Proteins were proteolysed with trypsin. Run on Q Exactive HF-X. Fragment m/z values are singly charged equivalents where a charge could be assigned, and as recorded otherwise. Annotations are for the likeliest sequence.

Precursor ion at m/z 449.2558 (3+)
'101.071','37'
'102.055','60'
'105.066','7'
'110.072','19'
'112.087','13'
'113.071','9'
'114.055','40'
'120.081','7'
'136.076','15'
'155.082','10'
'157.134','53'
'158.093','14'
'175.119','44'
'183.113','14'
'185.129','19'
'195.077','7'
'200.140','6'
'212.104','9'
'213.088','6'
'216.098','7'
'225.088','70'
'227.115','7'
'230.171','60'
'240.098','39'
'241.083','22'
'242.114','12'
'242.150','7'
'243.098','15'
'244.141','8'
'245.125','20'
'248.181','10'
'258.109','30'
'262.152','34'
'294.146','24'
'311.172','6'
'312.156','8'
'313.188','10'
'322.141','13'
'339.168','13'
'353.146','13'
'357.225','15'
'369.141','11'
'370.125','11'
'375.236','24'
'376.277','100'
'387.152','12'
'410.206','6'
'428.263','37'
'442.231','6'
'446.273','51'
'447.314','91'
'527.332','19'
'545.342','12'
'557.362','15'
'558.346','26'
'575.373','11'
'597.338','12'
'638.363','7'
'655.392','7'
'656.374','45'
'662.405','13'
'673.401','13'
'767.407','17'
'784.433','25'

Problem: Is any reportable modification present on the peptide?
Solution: Yes, the peptide carries a TMT 6/10/11-plex tag on K10.

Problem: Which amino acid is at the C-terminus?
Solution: K, that is, lysine.

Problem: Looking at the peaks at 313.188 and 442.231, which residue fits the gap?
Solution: Peak-to-peak difference 129.043; matches glutamate (E), residue mass 129.043.

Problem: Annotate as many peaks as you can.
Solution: 376.277 = y1 +K(tmt); 447.314 = y2 +A; 575.373 = y3 +Q; 662.405 = y4 +S; 185.129 = b2 +AL; 313.188 = b3 +Q; 442.231 = b4 +E; 557.362 = y3-H2O; 558.346 = y3-NH3; 157.134 = a2; 369.141 = int. QEE-H2O; 387.152 = int. QEE; 101.071 = imm(Q); 102.055 = imm(E); 230.171 = whole tag

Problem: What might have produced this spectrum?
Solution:
1) ALQEELSQAK(tmt) | 99%

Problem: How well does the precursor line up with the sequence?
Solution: Compared with the calculated m/z (449.2557), the error amounts to +0.3 ppm.

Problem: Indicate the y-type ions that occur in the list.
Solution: y1, y2, y3 and y4.

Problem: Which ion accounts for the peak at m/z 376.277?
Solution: The signal at m/z 376.277 is annotated y1: the last residue (K), charge 1+.